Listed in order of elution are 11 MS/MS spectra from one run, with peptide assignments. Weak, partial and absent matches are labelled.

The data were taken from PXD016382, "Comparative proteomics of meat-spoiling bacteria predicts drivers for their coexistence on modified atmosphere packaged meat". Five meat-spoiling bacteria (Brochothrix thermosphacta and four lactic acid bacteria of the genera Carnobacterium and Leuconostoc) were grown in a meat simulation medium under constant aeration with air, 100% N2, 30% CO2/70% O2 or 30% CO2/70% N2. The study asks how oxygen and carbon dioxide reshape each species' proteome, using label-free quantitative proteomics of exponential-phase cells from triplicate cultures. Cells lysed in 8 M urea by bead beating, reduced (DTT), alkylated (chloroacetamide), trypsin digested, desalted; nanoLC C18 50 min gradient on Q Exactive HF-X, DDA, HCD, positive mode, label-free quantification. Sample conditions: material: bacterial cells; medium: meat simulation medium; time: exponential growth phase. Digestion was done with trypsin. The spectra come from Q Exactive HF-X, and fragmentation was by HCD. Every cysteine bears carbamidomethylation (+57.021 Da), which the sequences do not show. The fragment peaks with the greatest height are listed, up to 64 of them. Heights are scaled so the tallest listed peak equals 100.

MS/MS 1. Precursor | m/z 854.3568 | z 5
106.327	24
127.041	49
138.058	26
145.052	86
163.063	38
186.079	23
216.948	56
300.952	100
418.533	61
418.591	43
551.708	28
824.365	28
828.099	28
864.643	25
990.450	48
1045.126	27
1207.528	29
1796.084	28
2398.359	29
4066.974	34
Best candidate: unassigned

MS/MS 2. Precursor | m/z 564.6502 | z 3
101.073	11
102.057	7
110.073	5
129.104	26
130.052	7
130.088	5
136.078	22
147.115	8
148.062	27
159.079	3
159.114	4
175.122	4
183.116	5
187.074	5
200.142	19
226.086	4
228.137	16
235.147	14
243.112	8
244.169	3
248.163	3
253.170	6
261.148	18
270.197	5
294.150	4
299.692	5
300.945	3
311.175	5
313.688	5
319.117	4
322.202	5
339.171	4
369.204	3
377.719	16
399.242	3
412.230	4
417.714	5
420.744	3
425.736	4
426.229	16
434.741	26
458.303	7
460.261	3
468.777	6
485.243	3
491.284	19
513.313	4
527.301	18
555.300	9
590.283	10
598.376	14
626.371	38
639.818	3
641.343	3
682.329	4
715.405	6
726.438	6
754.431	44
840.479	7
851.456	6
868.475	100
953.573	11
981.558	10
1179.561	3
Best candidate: YVDKGTQQWKPLTK (confidence 50%)
Matched peaks:
y1	147.115
y2	248.163
y4	458.303
y12²⁺	715.405
y1-NH3	130.088
a2	235.147
Imm-Y	136.078

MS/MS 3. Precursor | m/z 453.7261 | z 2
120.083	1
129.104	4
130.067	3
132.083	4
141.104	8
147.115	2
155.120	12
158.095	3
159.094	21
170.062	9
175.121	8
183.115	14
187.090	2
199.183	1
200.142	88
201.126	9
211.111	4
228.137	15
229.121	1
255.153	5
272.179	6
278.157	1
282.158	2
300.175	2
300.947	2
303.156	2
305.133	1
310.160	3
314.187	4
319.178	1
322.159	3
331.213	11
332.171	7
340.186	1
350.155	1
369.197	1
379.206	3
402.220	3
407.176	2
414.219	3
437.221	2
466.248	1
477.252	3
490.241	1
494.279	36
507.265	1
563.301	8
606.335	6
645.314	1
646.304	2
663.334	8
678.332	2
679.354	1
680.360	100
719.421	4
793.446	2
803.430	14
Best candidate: DIDPFGSR (confidence 85%)
Matched peaks:
y1	175.121
y3	319.178
y4	466.248
y5	563.301
y5²⁺	282.158
y6	678.332
b2	229.121
y1-NH3	158.095
b2-H2O	211.111
a2	201.126
Imm-F	120.083
Likely co-fragmented peptide: NIWYGVR, charge 2, m/z 454.25; its peaks: b2 228.137, y3 331.213, b3 414.219, y4 494.279, y5 680.360, y6 793.446

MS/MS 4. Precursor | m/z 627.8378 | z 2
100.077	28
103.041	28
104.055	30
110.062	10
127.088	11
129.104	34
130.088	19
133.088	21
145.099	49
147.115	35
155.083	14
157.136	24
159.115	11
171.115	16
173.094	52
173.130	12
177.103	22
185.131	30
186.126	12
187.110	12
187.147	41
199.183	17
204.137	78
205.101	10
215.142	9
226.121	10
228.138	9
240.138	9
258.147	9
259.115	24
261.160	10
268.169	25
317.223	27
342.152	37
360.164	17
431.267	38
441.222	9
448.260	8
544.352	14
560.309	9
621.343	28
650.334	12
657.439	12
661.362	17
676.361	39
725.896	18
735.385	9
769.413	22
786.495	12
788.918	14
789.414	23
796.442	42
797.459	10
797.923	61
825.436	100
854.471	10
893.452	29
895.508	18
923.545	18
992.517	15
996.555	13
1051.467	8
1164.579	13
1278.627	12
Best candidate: not identified

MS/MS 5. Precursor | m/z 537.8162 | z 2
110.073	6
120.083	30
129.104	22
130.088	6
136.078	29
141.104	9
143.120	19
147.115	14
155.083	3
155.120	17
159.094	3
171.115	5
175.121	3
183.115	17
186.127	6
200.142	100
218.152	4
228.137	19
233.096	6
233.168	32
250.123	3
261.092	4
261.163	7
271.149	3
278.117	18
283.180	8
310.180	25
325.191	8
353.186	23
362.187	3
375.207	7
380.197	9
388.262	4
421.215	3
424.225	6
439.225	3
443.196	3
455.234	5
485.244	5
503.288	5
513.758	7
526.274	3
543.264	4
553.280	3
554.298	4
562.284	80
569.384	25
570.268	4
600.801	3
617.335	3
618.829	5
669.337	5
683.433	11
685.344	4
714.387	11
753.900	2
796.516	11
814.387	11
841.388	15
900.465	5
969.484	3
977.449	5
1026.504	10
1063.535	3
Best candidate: none found

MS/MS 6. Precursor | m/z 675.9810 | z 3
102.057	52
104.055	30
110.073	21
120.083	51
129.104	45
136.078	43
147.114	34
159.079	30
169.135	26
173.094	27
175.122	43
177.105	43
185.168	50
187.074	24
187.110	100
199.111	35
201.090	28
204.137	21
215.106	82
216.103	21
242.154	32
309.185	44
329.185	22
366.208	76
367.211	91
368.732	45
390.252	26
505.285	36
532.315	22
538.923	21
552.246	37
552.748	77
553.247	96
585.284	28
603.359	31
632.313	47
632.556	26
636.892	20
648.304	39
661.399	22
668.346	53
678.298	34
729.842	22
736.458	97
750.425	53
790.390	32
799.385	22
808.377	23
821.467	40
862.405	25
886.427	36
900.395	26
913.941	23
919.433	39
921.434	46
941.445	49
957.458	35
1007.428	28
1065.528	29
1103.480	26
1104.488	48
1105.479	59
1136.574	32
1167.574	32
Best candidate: unknown

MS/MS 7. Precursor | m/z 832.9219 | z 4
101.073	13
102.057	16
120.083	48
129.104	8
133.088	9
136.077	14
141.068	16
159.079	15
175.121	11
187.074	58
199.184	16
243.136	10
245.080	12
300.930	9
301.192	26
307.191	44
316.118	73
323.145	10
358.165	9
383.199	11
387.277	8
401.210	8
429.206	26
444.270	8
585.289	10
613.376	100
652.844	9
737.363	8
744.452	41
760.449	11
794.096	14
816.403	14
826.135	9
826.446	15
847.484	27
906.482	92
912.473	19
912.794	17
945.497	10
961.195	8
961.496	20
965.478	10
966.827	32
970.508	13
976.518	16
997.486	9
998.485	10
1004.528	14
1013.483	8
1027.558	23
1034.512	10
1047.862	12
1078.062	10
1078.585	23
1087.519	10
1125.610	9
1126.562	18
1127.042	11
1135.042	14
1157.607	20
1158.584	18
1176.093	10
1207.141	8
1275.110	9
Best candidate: no peptide assigned

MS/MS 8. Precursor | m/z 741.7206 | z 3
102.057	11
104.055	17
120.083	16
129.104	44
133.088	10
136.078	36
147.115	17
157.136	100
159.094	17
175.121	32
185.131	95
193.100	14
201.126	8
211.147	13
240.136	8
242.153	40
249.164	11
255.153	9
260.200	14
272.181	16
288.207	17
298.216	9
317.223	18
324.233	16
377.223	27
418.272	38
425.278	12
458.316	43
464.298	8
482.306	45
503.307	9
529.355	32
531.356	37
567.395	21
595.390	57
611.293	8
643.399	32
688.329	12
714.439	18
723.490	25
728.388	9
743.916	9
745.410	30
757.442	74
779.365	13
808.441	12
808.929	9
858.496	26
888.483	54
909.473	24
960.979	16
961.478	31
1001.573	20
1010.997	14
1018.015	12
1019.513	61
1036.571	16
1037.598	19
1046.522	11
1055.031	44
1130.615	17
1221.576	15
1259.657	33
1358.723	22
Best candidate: IAGYSDEKVEELMNNAGIIR with an M+1 precursor (confidence 90%)
Matched peaks:
y1	175.121
y2	288.207
y4	458.316
y5	529.355
y6	643.399
y7	757.442
y8	888.483
y9	1001.573
y10	1130.615
y11	1259.657
y12	1358.723
y13²⁺	743.916
y14²⁺	808.441
y16²⁺	909.473
y18²⁺	1019.513
y19²⁺	1055.031
b2	185.131
b3	242.153
b11	1221.576
b11²⁺	611.293
y18-NH3²⁺	1010.997
y19-NH3²⁺	1046.522
a2	157.136
Imm-E	102.057
Imm-M	104.055
Imm-Y	136.078

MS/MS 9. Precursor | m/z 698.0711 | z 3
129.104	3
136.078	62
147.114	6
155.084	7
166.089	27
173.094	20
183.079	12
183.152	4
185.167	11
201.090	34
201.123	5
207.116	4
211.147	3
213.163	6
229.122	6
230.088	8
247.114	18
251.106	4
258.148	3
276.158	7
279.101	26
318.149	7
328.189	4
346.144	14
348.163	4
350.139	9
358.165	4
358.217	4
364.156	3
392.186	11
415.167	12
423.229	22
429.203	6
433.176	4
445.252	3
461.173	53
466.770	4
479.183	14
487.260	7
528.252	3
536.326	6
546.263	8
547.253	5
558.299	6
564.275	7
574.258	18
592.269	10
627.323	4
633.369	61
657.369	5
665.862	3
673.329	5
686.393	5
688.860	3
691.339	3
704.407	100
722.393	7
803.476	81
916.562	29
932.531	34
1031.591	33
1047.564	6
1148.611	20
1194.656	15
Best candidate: no reliable match

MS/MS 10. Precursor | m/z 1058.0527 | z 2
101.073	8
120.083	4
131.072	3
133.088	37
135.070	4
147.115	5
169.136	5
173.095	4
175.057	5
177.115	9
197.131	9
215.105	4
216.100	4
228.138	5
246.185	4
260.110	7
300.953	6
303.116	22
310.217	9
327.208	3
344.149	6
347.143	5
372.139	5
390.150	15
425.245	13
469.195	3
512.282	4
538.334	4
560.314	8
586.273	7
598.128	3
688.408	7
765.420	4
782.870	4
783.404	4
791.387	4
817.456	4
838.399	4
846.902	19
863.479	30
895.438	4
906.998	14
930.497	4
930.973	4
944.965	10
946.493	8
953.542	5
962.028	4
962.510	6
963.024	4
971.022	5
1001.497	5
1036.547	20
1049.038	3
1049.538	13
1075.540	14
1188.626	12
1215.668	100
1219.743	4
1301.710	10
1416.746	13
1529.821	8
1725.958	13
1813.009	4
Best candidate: KMYYLDVDLYRYFIGR (confidence 30%)
Matched peaks:
y10	1301.710
y11	1416.746
y12	1529.821
y12²⁺	765.420
b4	586.273
b7-H2O	895.438
parent-H2O²⁺	1049.038
parent-NH3²⁺	1049.538
Imm-F	120.083

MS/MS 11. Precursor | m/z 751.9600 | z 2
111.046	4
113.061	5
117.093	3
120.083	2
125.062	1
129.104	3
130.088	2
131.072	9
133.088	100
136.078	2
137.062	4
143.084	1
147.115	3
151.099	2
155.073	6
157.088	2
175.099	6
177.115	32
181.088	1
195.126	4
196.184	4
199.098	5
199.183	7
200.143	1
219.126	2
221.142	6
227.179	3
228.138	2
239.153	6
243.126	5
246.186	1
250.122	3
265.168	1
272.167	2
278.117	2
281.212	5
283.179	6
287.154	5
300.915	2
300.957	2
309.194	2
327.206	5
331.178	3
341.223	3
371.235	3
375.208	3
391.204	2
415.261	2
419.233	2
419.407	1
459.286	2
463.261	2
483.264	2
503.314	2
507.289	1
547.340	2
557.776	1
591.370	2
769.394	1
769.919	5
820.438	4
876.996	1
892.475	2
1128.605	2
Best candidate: no reliable match